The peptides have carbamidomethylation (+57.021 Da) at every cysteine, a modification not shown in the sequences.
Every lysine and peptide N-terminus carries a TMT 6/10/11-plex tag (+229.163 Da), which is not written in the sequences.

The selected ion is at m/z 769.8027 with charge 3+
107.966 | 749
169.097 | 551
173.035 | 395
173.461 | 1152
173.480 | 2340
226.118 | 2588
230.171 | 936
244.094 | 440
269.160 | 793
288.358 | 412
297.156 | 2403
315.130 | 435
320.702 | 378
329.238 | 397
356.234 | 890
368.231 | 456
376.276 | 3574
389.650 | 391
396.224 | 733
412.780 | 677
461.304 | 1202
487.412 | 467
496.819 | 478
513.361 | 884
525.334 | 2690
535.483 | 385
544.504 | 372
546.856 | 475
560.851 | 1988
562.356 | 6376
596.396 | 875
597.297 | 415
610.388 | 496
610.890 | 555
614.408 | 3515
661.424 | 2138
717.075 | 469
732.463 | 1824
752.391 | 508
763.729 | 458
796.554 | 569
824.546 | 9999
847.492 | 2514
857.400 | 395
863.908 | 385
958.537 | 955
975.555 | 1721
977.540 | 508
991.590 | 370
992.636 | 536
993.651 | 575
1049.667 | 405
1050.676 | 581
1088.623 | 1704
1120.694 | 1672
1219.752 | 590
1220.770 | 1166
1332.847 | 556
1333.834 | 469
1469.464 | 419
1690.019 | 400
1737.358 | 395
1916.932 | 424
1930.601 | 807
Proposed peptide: VIATPLPAGAVLQDAVWK
Probability: 0.99
Modifications: only the fixed ones | Chemical formula: C103[13C]8H181N23[15N]2O27 | Calculated mass: 2306.3768 Da | Mass error: +4.1 ppm | Intensity explained: 64% | Bond coverage: 14 of 17 | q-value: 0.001 | Organism: Chlamydomonas reinhardtii | Neutral mass: 2306.386 Da | Residues the ladder does not order: I2-A3, P5-L6, P7-A8
Fragment matches:
int(PA): 169.10
int(PAG): 226.12
cleaved tag: 230.17
int(QD): 244.09
int(PAGA): 297.16
int(QDA): 315.13
b1: 329.24
y1: 376.28
int(PAGAV): 396.22
b3: 513.36
y2: 562.36
b4-H2O: 596.40
b4: 614.41
y3: 661.42
y4: 732.46
a6: 796.55
b6: 824.55
y5: 847.49
y6: 975.56
b8: 992.64
b9: 1049.67
y7: 1088.62
b10: 1120.69
b11: 1219.75
b12: 1332.85

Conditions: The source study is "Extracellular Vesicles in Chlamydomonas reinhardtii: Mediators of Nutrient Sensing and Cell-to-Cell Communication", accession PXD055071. Organism(s): Chlamydomonas reinhardtii. Recorded for this sample: material: extracellular vesicles from culture medium. Digest: trypsin. Acquisition details: instrument Orbitrap Fusion, fragmentation HCD.